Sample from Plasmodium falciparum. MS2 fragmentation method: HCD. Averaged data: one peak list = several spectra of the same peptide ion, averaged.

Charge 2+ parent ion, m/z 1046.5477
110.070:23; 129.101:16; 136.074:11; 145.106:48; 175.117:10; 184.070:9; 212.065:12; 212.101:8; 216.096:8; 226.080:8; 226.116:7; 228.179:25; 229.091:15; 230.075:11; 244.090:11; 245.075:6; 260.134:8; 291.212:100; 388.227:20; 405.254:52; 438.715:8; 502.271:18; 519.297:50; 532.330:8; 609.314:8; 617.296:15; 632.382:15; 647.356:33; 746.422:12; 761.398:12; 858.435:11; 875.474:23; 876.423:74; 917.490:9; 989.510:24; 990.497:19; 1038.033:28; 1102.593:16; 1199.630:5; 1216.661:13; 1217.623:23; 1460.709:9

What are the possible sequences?
[+144.1021]-DK[+144.1021]DNDIIDENINNK[+144.1021]
Confidence in the match: 0.99

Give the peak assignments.
145.11  intact tag
216.10  int(EN-CO)
226.08  int(EN-H2O)
229.09  int(NN)
230.08  int(DN)
244.09  int(EN)
245.08  int(DE)
260.13  b1
291.21  y1
388.23  y2-NH3
405.25  y2
502.27  y3-NH3
519.30  y3
532.33  b2
609.31  b8²⁺
617.30  int(K[+144.1021]DND)
632.38  y4
647.36  b3
746.42  y5
761.40  b4
875.47  y6
876.42  b5
989.51  b6
990.50  y7
1038.03  precursor-NH3²⁺
1102.59  b7
1216.66  y9
1217.62  b8
1460.71  b10

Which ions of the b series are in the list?
b1, b2, b3, b4, b5, b6, b7, b8 and b10.

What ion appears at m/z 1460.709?
The peak at m/z 1460.709 comes from b10, that is, the first 10 residues (DKDNDIIDEN), charge 1+.